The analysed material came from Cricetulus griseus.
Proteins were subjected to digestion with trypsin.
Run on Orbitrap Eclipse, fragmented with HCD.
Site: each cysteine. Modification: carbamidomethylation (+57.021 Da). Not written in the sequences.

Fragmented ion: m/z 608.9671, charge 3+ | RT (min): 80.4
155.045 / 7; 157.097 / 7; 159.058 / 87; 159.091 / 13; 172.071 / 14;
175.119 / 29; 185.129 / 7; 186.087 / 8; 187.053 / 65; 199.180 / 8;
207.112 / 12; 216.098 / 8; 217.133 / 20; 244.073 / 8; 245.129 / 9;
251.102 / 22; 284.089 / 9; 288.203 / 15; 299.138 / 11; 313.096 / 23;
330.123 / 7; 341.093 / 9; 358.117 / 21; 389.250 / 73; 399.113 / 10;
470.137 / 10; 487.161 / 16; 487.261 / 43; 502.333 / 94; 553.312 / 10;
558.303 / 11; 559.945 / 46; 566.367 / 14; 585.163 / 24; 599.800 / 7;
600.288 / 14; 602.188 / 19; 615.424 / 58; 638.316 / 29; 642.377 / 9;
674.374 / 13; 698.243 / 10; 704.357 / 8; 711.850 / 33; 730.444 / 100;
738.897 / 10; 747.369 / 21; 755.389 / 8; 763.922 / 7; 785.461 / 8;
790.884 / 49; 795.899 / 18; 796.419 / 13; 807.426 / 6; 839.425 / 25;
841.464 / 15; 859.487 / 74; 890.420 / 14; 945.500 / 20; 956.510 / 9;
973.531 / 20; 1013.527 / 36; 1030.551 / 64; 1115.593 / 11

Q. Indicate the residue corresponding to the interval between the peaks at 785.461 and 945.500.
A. The gap comes to 160.039. The residue that fits is cysteine (C) with carbamidomethylation, residue mass 160.031.

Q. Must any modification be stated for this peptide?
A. No reportable modification.

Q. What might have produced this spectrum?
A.
- FPSAFCGICGLKPTGGR | near certain

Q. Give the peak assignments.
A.
- 175.119: y1
- 216.098: internal-TGG
- 217.133: a2
- 245.129: b2
- 487.261: y5
- 558.303: y11 2+
- 559.945: y16 3+
- 638.316: y12 2+
- 711.850: y13 2+
- 747.369: y14 2+
- 785.461: y8
- 790.884: y15 2+
- 945.500: y9
- 1115.593: y11